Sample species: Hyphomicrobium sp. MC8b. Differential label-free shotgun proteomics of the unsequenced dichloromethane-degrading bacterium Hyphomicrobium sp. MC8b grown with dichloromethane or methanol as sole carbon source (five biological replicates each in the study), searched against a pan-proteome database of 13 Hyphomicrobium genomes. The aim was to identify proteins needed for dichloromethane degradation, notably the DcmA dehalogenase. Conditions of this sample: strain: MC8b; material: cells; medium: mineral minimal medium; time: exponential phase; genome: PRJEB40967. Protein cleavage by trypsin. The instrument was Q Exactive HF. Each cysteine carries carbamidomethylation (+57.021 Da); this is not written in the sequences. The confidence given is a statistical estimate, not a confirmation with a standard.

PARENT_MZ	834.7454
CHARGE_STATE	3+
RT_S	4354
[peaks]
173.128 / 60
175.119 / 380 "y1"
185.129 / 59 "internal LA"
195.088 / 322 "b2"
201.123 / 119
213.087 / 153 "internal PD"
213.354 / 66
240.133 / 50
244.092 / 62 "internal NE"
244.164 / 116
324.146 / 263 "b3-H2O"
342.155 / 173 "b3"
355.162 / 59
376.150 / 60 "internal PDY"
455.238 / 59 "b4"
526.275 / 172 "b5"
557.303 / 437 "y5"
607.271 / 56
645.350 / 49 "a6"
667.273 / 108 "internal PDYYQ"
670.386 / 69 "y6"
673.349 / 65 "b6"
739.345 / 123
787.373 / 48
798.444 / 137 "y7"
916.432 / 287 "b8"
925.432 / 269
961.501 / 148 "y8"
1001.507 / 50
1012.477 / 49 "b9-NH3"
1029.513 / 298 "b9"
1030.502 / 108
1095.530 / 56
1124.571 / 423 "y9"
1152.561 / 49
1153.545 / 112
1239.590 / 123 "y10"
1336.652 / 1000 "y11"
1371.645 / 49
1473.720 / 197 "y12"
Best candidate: HGFLAFNEIHPDYYQIPVADR
Estimated confidence: 99%
Runners-up: n/a
PTMs: none
Molecular formula: C117H164N30O32
Monoisotopic mass: 2501.2128 Da
Mass error: +0.6 ppm
Intensity explained: 79%
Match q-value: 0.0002
Observed mass: 2501.214 Da
Order taken from the database: H1-G2, N7-E8, P17-D20